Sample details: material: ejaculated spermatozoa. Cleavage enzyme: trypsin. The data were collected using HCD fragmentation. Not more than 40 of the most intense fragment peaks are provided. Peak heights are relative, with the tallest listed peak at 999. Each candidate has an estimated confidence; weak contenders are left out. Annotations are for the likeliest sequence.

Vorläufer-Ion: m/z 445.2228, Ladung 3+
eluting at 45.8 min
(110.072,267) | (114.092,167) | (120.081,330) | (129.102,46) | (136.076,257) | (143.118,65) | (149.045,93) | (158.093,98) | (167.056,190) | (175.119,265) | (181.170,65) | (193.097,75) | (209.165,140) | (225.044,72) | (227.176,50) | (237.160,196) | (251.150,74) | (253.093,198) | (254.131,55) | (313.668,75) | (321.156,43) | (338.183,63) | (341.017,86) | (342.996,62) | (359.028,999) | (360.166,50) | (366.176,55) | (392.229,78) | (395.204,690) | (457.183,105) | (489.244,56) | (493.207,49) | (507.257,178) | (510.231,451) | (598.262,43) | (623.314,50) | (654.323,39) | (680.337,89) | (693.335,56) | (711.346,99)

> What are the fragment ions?
175.119 y1, 338.183 y2, 395.204 y3, 510.231 y4, 623.314 y5, 680.337 y6, 392.229 b3, 507.257 b4, 254.131 b4(2+), 654.323 b5, 711.346 b6, 158.093 y1-NH3, 321.156 y2-NH3, 493.207 y4-NH3, 237.160 b2-H2O, 489.244 b4-H2O, 693.335 b6-H2O, 114.092 a1, 227.176 a2, 251.150 int. LH, 253.093 int. HD, 366.176 int. LHD, 457.183 int. HDFG, 110.072 immonium H, 120.081 immonium F, 136.076 immonium Y

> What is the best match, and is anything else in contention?
(+42.01)-VLHDFGLDGYR
ID confidence: very high, 99%
Close rivals: none